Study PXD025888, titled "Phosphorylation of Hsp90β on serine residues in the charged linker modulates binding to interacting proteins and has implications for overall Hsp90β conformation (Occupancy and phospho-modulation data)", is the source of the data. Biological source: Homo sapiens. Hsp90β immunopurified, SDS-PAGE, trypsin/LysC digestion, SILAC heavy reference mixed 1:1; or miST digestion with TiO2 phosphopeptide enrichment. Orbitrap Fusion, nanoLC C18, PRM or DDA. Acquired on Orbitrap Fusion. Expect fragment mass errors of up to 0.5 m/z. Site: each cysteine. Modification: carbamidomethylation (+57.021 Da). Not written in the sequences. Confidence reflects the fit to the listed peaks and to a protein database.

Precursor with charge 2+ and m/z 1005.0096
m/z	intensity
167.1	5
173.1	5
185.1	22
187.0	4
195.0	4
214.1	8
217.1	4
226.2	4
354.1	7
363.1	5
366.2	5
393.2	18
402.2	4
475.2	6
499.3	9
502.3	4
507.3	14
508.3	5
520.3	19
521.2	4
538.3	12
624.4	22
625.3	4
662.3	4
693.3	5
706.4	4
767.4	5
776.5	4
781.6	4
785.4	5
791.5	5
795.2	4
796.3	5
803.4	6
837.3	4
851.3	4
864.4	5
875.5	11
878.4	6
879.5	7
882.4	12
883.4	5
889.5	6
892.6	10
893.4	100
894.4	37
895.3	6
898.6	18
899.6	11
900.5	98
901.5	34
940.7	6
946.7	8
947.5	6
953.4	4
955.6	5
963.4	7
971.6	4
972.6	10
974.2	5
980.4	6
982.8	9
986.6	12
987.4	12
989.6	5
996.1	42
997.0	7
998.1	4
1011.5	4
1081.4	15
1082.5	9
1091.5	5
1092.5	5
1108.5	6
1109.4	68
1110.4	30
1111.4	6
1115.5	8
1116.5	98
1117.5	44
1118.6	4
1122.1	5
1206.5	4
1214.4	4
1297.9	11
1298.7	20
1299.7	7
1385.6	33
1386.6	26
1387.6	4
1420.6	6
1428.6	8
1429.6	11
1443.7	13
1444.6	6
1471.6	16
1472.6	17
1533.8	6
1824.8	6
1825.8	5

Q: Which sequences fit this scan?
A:
  VNPFR[Label:13C(6)15N(4)]PGDSEPPPAPGAQR[Label:13C(6)15N(4)] - confident

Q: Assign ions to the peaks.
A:
ion	m/z
y1	185.1
y5	538.3
y7	706.4
y8	803.4
y9	900.5
y11	1116.5
y14	1385.6
y17 2+	898.6
y18 2+	955.6
b2	214.1
b5	624.4
b8	893.4
b9	980.4
b10	1109.4
b11	1206.5
b14	1471.6
b18	1824.8
y1-H2O	167.1
y3-H2O	366.2
y5-H2O	520.3
y8-H2O	785.4
y10-H2O	1011.5
y12-NH3	1214.4
y15-H2O	1533.8
b8-H2O	875.5
b9-NH3	963.4
b10-H2O	1091.5
a10	1081.4
a14	1443.7
prec-H2O 2+	996.1
b5 13C	625.3
b8 13C	894.4
y9 13C	901.5
b10 13C	1110.4
y11 13C	1117.5
y14 13C	1386.6
b14 13C	1472.6
b18 13C	1825.8

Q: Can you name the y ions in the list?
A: y1, y5, y7, y8, y9, y11, y14, y17 and y18.

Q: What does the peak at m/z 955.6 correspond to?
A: The m/z 955.6 peak is y18 2+, meaning the last 18 residues (NPFRPGDSEPPPAPGAQR), charge 2+.